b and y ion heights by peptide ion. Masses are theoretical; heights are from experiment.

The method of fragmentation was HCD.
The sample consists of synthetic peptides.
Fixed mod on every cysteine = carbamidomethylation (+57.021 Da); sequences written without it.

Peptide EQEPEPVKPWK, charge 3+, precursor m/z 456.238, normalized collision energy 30
147.113(153) (y1)
258.108(62) (b2)
329.208(7) (y5^2)
333.192(63) (y2)
377.734(658) (y6^2)
387.151(11) (b3)
430.245(609) (y3)
442.255(43) (y7^2)
490.782(524) (y8^2)
555.303(26) (y9^2)
558.340(248) (y4)
613.246(8) (b5)
657.408(81) (y5)
754.461(999) (y6)
883.504(72) (y7)
980.556(23) (y8)

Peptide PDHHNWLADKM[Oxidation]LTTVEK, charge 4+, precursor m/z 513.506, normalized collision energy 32
147.113(793) (y1)
213.087(255) (b2)
244.106(68) (b4^2)
276.155(408) (y2)
301.128(519) (b5^2)
350.146(280) (b3)
375.224(201) (y3)
394.167(608) (b6^2)
419.223(65) (y7^2)
450.709(278) (b7^2)
454.540(76) (b11^3)
476.271(445) (y4)
483.270(270) (y8^2)
484.259(121) (y12^3)
486.228(167) (b8^2)
487.205(288) (b4)
540.784(214) (y9^2)
543.741(215) (b9^2)
576.302(710) (y10^2)
577.319(999) (y5)
601.248(281) (b5)
607.789(156) (b10^2)
613.645(192) (y15^3)
632.844(529) (y11^2)
651.988(160) (y16^3)
690.403(449) (y6)
725.884(146) (y12^2)
787.327(215) (b6)
837.439(147) (y7)
851.435(93) (y14^2)
1086.475(82) (b9)

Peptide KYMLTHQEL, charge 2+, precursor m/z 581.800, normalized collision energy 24
292.166(75) (b2)
389.203(97) (y3)
451.731(225) (b7^2)
516.253(999) (b8^2)
526.262(203) (y4)
536.290(94) (b4)
627.310(170) (y5)
740.394(129) (y6)
774.397(196) (b6)
871.434(460) (y7)
902.455(142) (b7)
1034.498(585) (y8)

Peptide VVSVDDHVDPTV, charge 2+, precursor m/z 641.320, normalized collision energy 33
110.071(43) (immonium H)
118.086(117) (y1)
199.144(999) (b2)
219.134(141) (y2)
286.176(171) (b3)
316.187(384) (y3)
385.245(6) (b4)
431.214(60) (y4)
530.282(10) (y5)
532.256(18) (b10^2)
582.780(31) (b11^2)
615.298(10) (b6)
667.341(76) (y6)
752.357(140) (b7)
782.368(71) (y7)
851.426(67) (b8)
897.395(140) (y8)
966.453(436) (b9)
996.463(98) (y9)
1063.505(21) (b10)
1083.495(873) (y10)
1164.553(38) (b11)
1182.564(83) (y11)

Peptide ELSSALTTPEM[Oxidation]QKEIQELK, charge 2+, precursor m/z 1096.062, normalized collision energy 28
260.197(81) (y2)
488.235(201) (b5)
517.298(189) (y4)
601.319(96) (b6)
630.382(153) (y5)
694.858(69) (y11^2)
702.367(76) (b7)
745.382(61) (y12^2)
759.425(81) (y6)
795.906(149) (y13^2)
803.415(184) (b8)
852.448(87) (y14^2)
887.966(232) (y15^2)
966.467(80) (b17^2)
974.998(258) (y17^2)
1388.709(999) (y11)
1489.757(168) (y12)
1590.804(174) (y13)